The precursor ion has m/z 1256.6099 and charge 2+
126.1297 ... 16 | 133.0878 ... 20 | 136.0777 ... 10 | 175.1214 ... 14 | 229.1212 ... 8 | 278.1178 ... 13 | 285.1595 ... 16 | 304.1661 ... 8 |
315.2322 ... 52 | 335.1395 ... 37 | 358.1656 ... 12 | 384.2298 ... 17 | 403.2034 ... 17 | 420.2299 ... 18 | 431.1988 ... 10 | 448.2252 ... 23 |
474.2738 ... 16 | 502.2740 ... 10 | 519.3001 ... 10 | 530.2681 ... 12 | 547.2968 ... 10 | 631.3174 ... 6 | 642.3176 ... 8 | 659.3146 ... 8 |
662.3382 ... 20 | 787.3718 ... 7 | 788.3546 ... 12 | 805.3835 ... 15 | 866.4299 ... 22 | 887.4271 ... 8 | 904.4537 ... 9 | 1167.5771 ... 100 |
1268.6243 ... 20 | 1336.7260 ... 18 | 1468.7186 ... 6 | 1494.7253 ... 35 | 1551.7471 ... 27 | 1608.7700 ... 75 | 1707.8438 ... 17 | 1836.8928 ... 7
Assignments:
m/z 136.08: imm(Y)
m/z 175.12: y1
m/z 229.12: internal-VE
m/z 278.12: b2
m/z 285.16: internal-NGL
m/z 304.17: y2
m/z 335.14: b3
m/z 358.17: internal-VEE
m/z 384.23: internal-NGLV
m/z 403.20: internal-TPGF
m/z 420.23: a4
m/z 431.20: b4-NH3
m/z 448.23: b4
m/z 474.27: y4
m/z 519.30: a5
m/z 530.27: b5-NH3
m/z 547.30: b5
m/z 659.31: b6-NH3
m/z 662.34: y6
m/z 787.37: b7-H2O
m/z 788.35: b7-NH3
m/z 805.38: b7
m/z 866.43: y8
m/z 887.43: b8-NH3
m/z 904.45: b8
m/z 1167.58: y11
m/z 1268.62: y12
m/z 1494.73: y14
m/z 1551.75: y15
m/z 1608.77: y16
m/z 1707.84: y17
m/z 1836.89: y18
Ranking:
  YNGLVEEVGGPETPGFGFGMGLER - 0.98
Mods: none
Theoretical neutral mass: 2511.1740 Da
Precursor mass error: +12.4 ppm
Bonds covered: 16 of 23
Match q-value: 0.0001
From protein: Histidine--tRNA ligase (hisS, A0AAW8RCM8)
Location: 290-313
Organism: Carnobacterium divergens
Order not fixed by the main ion series: Y1-N2, P11-E12, P14-F16, G17-F18, G19-M20, G21-L22

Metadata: Experimental condition: material: bacterial cells; medium: meat simulation medium; time: exponential growth phase. The peptides result from digestion with trypsin. Instrument: Q Exactive HF-X; fragmentation: HCD.